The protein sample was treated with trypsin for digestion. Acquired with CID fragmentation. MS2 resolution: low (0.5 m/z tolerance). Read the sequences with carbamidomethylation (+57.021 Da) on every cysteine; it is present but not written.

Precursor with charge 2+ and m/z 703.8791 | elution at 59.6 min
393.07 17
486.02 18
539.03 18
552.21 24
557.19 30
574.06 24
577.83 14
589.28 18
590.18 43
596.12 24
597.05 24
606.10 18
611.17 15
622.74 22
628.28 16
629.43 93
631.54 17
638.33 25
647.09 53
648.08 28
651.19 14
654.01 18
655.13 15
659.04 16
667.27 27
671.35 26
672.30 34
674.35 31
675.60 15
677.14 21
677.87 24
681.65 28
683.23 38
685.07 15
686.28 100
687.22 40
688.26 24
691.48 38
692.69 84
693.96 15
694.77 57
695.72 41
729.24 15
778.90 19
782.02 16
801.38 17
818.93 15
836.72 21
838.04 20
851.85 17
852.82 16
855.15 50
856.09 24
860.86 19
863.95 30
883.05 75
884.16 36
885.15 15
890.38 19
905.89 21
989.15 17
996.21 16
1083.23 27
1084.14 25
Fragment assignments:
| m/z | ion |
|---|---|
| 552.21 | y4 |
| 667.27 | y5 |
| 782.02 | y6 |
| 883.05 | y7 |
| 996.21 | y8 |
| 1083.23 | y9 |
| 647.09 | y11²⁺ |
| 855.15 | b8 |
| 393.07 | b4-H2O |
| 694.77 | prec-H2O²⁺ |
| 856.09 | b8 13C |
| 884.16 | y7 13C |
Sequence: LPISITDDYTIR - 0.99
Modified residues: none | Calculated mass: 1405.7453 Da | Precursor error: -1.2 ppm | Intensity explained: 24% | Backbone bonds with an ion: 7 of 11 | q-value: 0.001 | Precursor neutral mass: 1405.744 Da | Residues whose order the peaks leave open: P2-I3, Y9-R12